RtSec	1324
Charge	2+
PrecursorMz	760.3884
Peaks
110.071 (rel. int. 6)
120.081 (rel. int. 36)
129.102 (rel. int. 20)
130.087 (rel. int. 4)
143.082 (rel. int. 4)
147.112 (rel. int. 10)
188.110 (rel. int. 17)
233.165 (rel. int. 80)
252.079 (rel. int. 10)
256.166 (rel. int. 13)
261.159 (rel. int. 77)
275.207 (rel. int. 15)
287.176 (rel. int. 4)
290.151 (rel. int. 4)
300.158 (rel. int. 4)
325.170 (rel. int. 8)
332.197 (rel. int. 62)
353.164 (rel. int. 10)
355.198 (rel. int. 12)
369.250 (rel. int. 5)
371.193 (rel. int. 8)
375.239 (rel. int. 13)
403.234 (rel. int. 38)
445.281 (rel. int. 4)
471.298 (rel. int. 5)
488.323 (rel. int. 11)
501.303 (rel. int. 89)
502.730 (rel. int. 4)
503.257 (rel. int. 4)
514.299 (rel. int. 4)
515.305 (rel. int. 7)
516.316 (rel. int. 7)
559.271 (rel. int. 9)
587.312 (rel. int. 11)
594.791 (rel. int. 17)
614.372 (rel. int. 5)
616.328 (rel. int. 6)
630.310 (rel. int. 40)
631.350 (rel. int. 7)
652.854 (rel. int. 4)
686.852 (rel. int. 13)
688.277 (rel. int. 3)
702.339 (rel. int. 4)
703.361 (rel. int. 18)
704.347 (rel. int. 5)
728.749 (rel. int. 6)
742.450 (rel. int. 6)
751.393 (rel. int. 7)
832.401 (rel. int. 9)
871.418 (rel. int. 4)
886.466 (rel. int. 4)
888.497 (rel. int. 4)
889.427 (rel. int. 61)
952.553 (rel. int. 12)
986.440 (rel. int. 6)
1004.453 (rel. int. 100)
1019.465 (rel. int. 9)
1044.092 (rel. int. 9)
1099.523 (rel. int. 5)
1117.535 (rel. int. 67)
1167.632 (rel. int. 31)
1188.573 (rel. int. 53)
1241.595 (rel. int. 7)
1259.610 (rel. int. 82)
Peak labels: {"1004.45": "y(9)", "501.30": "y(4)", "1259.61": "y(12)", "233.17": "a(2)", "261.16": "b(2)", "1117.54": "y(10)", "332.20": "b(3)", "889.43": "y(8)", "1188.57": "y(11)", "630.31": "y(12)^2+", "403.23": "b(4)", "120.08": "F immonium", "129.10": "y(1)-18", "703.36": "y(6)", "594.79": "y(11)^2+", "275.21": "y(2)", "256.17": "int LAA", "375.24": "a(4)", "686.85": "y(13)^2+", "355.20": "int PEK", "488.32": "a(5)", "147.11": "y(1)", "559.27": "y(10)^2+", "1019.47": "b(10)", "832.40": "y(7)", "371.19": "int AALD", "631.35": "b(6)", "516.32": "b(5)", "1241.60": "y(12)-18", "616.33": "y(5)", "986.44": "y(9)-18", "369.25": "int LAAL", "1099.52": "y(10)-18", "502.73": "y(9)^2+", "143.08": "int AA", "871.42": "y(8)-18", "130.09": "y(1)-17", "300.16": "int ALD"}
Possible sequences:
1) FLAALDGESDPEKK (confidence 99%)
Precursor mass error: +3.7 ppm; Intensity explained: 84%; Cleavages seen: 12 of 13; Protein match: GMP synthase (glutamine-hydrolyzing) (Amuc_0738, B2UQ39); Location: 277-290; Protein's organism: Akkermansia muciniphila; Neutral mass: 1518.762 Da

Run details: Derived from Akkermansia muciniphila ATCC BAA-835. Digestion was done with trypsin. Data were collected with HCD fragmentation on Orbitrap Exploris 480.